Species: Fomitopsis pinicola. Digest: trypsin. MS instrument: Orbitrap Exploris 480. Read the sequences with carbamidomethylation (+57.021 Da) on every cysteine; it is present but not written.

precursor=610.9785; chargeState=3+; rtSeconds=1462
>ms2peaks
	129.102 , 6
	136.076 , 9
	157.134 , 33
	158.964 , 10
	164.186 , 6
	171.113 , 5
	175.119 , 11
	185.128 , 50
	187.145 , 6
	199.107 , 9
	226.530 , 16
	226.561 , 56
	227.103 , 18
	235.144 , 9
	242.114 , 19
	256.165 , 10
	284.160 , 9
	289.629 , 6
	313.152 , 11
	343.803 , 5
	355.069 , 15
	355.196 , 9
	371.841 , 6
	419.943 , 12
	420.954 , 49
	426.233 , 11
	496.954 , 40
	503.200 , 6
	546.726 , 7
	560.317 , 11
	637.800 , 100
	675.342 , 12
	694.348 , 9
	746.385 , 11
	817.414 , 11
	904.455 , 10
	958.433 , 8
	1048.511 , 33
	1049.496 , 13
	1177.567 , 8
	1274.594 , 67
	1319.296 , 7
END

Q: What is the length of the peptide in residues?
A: The peptide has 19 residues.

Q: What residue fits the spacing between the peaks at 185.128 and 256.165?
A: For a gap of 71.037, the match is alanine (A), with residue mass 71.037.

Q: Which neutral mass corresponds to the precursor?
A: 1829.914 Da, found by subtracting 1.00728 from the m/z and multiplying the difference by 3.

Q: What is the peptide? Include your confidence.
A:
1. IAASTIPEGSSAADEAGKR | 99%

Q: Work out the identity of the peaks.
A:
- y1, 175.12
- y5, 560.32
- y6, 675.34
- y7, 746.39
- y8, 817.41
- y9, 904.46
- y11, 1048.51
- y12, 1177.57
- y13, 1274.59
- y13(2+), 637.80
- y14(2+), 694.35
- b2, 185.13
- b3, 256.17
- b5-H2O, 426.23
- a2, 157.13
- int PE-CO, 199.11
- int PE, 227.10

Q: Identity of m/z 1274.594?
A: Peak m/z 1274.594 -> y13: the last 13 residues (PEGSSAADEAGKR), charge 1+.

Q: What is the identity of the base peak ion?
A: mz=637.800; ion=y13(2+); description=the last 13 residues (PEGSSAADEAGKR), charge 2+